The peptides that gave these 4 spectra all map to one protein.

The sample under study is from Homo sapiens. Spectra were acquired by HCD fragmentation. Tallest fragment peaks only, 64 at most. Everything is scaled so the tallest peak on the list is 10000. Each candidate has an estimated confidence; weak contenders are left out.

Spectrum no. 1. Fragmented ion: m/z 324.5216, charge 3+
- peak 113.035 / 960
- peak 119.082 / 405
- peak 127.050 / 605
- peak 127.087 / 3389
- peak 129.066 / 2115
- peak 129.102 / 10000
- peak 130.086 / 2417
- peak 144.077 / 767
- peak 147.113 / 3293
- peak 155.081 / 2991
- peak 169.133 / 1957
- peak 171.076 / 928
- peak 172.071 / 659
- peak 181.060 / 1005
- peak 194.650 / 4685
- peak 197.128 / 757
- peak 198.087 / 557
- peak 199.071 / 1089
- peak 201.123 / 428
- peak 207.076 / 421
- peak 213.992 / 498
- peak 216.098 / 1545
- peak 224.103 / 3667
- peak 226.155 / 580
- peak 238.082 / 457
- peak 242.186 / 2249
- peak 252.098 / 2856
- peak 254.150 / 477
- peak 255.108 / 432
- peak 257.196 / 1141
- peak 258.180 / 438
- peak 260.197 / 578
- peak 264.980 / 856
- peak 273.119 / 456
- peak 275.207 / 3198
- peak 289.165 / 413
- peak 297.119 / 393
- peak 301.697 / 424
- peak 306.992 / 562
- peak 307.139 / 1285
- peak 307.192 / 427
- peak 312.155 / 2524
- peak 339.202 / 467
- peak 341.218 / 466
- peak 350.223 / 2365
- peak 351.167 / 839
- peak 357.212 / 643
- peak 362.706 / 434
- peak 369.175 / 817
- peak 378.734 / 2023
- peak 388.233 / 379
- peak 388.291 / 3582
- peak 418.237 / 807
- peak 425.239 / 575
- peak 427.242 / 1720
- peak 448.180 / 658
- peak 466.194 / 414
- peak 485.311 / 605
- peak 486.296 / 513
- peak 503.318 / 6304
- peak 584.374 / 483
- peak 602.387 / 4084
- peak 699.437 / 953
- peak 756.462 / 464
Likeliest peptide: TNGPVDLKK
Conf.: 99%
Lower-ranked matches: none in contention
Marked peaks: y1 = 147.113; y2 = 275.207; y3 = 388.291; y3 2+ = 194.650; y4 = 503.318; y5 = 602.387; y5 2+ = 301.697; y6 = 699.437; y6 2+ = 350.223; y7 = 756.462; y7 2+ = 378.734; b2 = 216.098; b3 = 273.119; y1-H2O = 129.102; y1-NH3 = 130.086; y2-H2O = 257.196; y2-NH3 = 258.180; y4-H2O = 485.311; y4-NH3 = 486.296; y5-H2O = 584.374; y6-H2O 2+ = 341.218; y8-NH3 2+ = 427.242; b2-H2O = 198.087; b2-NH3 = 199.071; b3-H2O = 255.108; int GP-CO = 127.087; int NG-CO = 144.077; int GP = 155.081; int PV-CO = 169.133; int NG = 172.071; int PV = 197.128; int LK = 242.186; int GPV = 254.150; int PVD = 312.155; int DLK = 357.212; int GPVD = 369.175; int PVDL = 425.239

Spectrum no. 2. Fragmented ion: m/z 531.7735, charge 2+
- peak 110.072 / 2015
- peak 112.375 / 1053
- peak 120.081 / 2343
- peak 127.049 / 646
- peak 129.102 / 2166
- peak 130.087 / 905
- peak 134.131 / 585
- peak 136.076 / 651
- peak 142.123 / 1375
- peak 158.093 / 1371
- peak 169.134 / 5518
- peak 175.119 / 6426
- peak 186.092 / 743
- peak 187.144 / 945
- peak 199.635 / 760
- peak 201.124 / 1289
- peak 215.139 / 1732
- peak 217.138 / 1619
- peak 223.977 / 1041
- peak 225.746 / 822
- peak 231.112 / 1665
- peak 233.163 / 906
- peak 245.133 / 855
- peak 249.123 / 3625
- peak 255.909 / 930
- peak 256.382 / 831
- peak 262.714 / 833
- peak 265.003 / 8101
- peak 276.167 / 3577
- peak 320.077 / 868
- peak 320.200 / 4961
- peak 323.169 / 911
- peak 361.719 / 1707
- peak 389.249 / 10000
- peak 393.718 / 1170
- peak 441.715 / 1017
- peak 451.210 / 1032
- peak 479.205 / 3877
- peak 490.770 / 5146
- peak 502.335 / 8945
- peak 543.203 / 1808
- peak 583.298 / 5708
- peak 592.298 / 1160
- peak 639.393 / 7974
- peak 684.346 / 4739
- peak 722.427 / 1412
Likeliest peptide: EFM(+15.99)HILTR
Conf.: 99%
Lower-ranked matches: none in contention
Marked peaks: y1 = 175.119; y2 = 276.167; y3 = 389.249; y4 = 502.335; y5 = 639.393; y5 2+ = 320.200; y6 2+ = 393.718; y1-NH3 = 158.093; y6-CH4SO = 722.427; y6-CH4SO 2+ = 361.719; b4-H2O = 543.203; a2 = 249.123; int LT-CO = 187.144; int LT = 215.139; immonium H = 110.072; immonium F = 120.081

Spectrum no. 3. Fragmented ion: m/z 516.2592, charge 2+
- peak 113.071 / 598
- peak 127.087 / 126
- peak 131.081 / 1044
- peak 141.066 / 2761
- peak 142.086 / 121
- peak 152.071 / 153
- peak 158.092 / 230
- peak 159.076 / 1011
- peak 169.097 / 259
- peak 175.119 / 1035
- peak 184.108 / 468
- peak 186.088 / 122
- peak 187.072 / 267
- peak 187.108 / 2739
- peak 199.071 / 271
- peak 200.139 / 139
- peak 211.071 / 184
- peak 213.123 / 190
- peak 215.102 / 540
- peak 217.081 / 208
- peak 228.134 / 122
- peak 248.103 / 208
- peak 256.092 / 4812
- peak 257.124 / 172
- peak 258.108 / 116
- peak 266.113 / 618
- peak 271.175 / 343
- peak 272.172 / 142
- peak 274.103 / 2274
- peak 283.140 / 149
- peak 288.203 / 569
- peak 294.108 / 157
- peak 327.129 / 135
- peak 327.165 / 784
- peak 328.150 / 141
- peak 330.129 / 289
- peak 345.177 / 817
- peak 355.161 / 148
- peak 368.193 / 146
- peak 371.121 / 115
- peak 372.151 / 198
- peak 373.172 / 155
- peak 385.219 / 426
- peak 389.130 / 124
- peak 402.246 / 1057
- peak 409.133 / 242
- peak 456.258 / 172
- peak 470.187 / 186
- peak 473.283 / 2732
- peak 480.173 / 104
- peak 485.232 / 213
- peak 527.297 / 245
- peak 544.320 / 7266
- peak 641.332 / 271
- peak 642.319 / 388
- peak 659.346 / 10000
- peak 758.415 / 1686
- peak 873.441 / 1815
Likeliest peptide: GTDVDAANLR
Conf.: 99%
Lower-ranked matches: none in contention
Marked peaks: y1 = 175.119; y2 = 288.203; y3 = 402.246; y4 = 473.283; y5 = 544.320; y6 = 659.346; y7 = 758.415; y8 = 873.441; b2 = 159.076; b3 = 274.103; b4 = 373.172; y1-NH3 = 158.092; y2-NH3 = 271.175; y3-NH3 = 385.219; y4-NH3 = 456.258; y5-NH3 = 527.297; y6-H2O = 641.332; y6-NH3 = 642.319; b2-H2O = 141.066; b3-H2O = 256.092; b4-H2O = 355.161; b5-H2O = 470.187; a2 = 131.081; a4 = 345.177; int AN = 186.088; int DA = 187.072; int DV-CO = 187.108; int TD-H2O = 199.071; int NL-CO = 200.139; int DV = 215.102; int TD = 217.081; int NL = 228.134; int AAN = 257.124; int DAA = 258.108; int DVD = 330.129; int DAAN = 372.151

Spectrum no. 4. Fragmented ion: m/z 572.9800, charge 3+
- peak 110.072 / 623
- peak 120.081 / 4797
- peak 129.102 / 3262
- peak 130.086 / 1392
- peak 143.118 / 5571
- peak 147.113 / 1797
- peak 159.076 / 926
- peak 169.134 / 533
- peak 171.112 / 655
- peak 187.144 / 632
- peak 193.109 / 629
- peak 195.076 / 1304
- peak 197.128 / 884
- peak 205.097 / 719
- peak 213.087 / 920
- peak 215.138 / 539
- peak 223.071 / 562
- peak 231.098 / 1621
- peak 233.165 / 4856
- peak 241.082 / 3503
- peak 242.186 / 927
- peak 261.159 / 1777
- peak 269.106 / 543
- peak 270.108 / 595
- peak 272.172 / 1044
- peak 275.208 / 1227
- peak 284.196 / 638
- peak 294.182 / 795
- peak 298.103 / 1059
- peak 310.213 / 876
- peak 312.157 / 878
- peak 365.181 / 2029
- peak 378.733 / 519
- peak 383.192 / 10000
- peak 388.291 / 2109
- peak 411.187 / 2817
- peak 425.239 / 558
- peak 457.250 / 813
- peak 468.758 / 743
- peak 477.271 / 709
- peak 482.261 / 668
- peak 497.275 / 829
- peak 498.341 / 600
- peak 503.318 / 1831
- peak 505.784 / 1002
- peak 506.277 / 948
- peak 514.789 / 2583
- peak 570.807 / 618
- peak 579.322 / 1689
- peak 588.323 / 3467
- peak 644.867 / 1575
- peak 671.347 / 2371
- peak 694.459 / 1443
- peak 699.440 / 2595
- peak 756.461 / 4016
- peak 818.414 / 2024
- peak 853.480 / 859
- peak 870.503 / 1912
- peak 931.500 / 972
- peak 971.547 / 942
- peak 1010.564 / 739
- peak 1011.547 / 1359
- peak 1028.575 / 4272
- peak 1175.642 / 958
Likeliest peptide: EEGIIFGTNGPVDLKK
Conf.: 90%
Lower-ranked matches: none in contention
Marked peaks: y1 = 147.113; y2 = 275.208; y3 = 388.291; y4 = 503.318; y6 = 699.440; y7 = 756.461; y7 2+ = 378.733; y8 = 870.503; y9 = 971.547; y10 = 1028.575; y10 2+ = 514.789; y11 = 1175.642; y11 2+ = 588.323; y12 2+ = 644.867; y1-H2O = 129.102; y1-NH3 = 130.086; y8-NH3 = 853.480; y9-H2O 2+ = 477.271; y10-H2O = 1010.564; y10-NH3 = 1011.547; y10-H2O 2+ = 505.784; y10-NH3 2+ = 506.277; y11-H2O 2+ = 579.322; b2-H2O = 241.082; b3-H2O = 298.103; b4-H2O = 411.187; a2 = 231.098; int GI-CO = 143.118; int GT = 159.076; int PV-CO = 169.134; int GI = 171.112; int PV = 197.128; int FG = 205.097; int IF-CO = 233.165; int LK = 242.186; int IF = 261.159; int GII = 284.196; int PVD = 312.157; int PVDL = 425.239; immonium F = 120.081

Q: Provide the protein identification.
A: Caspase-3 (CASP3, P42574).

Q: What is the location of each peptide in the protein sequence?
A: GTDVDAANLR (66-75), EEGIIFGTNGPVDLKK (123-138), TNGPVDLKK (130-138), EFMHILTR (231-238).

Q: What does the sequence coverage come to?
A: Together they cover 34 out of 277 residues (12%).